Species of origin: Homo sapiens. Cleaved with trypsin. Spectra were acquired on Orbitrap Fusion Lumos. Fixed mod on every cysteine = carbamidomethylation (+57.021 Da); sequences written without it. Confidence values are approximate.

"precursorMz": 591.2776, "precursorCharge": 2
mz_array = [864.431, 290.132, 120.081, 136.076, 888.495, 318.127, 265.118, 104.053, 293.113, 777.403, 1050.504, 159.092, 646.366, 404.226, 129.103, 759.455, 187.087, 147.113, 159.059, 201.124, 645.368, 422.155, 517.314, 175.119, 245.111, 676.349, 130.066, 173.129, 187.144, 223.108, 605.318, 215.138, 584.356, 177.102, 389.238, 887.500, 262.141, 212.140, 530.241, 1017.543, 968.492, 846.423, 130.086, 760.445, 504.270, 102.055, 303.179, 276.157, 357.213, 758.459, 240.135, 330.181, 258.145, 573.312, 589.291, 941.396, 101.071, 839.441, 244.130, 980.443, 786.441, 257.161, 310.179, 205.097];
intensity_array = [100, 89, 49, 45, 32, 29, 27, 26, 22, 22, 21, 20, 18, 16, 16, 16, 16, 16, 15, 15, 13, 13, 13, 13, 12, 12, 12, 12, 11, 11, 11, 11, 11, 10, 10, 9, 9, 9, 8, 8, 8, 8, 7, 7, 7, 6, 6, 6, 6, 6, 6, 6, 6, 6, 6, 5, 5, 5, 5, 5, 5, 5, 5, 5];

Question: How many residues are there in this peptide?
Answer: Residue count: 10.

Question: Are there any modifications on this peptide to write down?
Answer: No modification to report.

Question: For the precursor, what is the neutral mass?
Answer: 1180.541 Da, obtained as 2 × (m/z − 1.00728).

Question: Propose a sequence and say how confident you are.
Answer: MWSTATDLEK
Probability: 0.99

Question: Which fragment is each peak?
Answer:
102.055 → imm. E
104.053 → imm. M
129.103 → y1-H2O
130.086 → y1-NH3
147.113 → y1
159.092 → imm. W
258.145 → y2-H2O
276.157 → y2
290.132 → a2
318.127 → b2
389.238 → y3
504.270 → y4
605.318 → y5
676.349 → y6
777.403 → y7
846.423 → y8-H2O
864.431 → y8
1050.504 → y9